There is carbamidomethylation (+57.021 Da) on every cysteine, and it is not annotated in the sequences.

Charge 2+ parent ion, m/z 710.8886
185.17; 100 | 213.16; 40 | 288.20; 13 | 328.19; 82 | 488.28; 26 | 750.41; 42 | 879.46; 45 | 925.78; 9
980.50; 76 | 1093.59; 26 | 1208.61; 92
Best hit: LVDLTEYVAERL 99%
Modifications: none
Chemical formula: C64H105N15O21
Monoisotopic mass: 1419.7609 Da
Mass error: +1.2 ppm
Intensity explained: 98%
Backbone bonds with an ion: 7 of 11
Measured neutral mass: 1419.763 Da
Order taken from the database: L1-V2, Y7-V8, A9-E10, R11-L12
Annotated peaks:
185.17 → a2
213.16 → b2
288.20 → y2
328.19 → b3
488.28 → y4
750.41 → y6
879.46 → y7
980.50 → y8
1093.59 → y9
1208.61 → y10

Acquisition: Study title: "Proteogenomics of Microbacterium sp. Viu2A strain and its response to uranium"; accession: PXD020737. Organism(s): Microbacterium sp. Recorded for this sample: strain: Viu2A. Enzyme used for proteolysis: trypsin. MS/MS acquired on Q Exactive HF.